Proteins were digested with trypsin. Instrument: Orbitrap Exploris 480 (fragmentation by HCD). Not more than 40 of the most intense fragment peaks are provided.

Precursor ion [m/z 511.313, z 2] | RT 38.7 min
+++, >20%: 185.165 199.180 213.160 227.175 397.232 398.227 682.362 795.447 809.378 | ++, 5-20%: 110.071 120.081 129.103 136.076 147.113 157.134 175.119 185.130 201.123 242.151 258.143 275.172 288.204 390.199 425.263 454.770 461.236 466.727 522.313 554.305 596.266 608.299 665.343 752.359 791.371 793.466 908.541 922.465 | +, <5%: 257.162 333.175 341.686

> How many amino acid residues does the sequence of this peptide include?
A total of 8 residues.

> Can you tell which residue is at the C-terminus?
R, arginine.

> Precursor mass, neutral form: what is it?
Using (m/z − 1.00728) × 2, the mass is 1020.611 Da.

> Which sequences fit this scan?
ILLQEHIR
Reliability: near certain, 99%

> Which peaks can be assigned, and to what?
795.447	y6
199.180	a2
227.175	b2
682.362	y5
398.227	y6²⁺
554.305	y4
454.770	y7²⁺
908.541	y7
175.119	y1
425.263	y3
110.071	Imm-H
288.204	y2
665.343	y5-NH3
242.151	int(LQ)
333.175	y5-NH3²⁺
341.686	y5²⁺
Probably mixed in: VLGGSFADQK (2+), giving y1 147.113, b2 213.160, y2 275.172, y3 390.199, y4 461.236, y7 752.359, y8 809.378, y9 922.465